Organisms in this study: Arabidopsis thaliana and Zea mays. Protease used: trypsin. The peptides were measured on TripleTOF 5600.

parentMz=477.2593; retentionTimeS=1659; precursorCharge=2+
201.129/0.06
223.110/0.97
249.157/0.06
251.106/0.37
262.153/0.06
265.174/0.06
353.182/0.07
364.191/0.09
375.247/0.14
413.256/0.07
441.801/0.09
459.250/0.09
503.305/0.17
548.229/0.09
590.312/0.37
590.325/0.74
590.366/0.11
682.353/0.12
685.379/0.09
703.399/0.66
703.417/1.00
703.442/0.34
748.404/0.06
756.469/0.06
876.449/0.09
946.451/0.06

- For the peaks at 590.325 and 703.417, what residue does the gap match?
  The peaks are 113.092 apart, matching leucine or isoleucine (L/I) with residue mass 113.084.

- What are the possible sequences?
  1. SYLSQISR (99%)

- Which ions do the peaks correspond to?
  201.129	internal LS
223.110	a2
251.106	b2
262.153	y2
364.191	b3
503.305	y4
590.325	y5
703.417	y6

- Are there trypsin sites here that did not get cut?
  The peptide contains none.